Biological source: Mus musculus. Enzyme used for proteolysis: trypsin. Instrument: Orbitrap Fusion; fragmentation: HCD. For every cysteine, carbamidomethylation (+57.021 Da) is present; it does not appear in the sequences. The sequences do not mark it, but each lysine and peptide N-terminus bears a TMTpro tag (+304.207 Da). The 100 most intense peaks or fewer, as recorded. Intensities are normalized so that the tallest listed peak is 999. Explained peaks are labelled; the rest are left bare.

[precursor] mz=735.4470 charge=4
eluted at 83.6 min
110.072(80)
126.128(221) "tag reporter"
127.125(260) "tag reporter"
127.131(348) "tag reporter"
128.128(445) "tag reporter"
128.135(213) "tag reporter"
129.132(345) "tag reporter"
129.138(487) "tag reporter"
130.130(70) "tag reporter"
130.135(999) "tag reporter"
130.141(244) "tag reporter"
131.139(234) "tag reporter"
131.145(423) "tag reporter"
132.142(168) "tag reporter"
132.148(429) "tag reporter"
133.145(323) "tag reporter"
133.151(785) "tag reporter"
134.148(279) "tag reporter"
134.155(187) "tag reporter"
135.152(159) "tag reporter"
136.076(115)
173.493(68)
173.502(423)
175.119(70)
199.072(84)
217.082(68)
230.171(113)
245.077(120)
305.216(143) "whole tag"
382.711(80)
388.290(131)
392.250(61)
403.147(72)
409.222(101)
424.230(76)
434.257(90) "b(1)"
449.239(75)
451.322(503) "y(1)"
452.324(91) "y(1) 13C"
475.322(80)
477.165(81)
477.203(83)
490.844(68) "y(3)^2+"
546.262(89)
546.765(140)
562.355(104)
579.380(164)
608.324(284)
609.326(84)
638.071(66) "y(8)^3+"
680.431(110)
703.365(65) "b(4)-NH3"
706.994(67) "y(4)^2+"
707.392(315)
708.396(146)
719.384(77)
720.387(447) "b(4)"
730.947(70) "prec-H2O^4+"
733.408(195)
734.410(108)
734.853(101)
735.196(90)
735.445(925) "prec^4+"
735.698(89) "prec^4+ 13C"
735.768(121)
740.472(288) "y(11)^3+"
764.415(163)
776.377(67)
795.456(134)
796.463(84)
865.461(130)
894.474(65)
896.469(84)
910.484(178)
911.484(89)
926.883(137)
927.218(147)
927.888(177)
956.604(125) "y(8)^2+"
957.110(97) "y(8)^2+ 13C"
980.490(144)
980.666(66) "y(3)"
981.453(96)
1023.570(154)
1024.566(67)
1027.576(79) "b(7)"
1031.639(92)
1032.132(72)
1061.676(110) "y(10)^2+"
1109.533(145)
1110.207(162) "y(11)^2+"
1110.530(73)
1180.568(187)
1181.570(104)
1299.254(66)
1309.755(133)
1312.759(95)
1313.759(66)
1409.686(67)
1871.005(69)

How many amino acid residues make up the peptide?
15 residues in total.

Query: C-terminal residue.
Lysine, written K.

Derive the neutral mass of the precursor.
2937.759 Da, which is the difference m/z − 1.00728 multiplied by 4.

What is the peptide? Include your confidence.
EATNPPIIQEEKPKK (99%)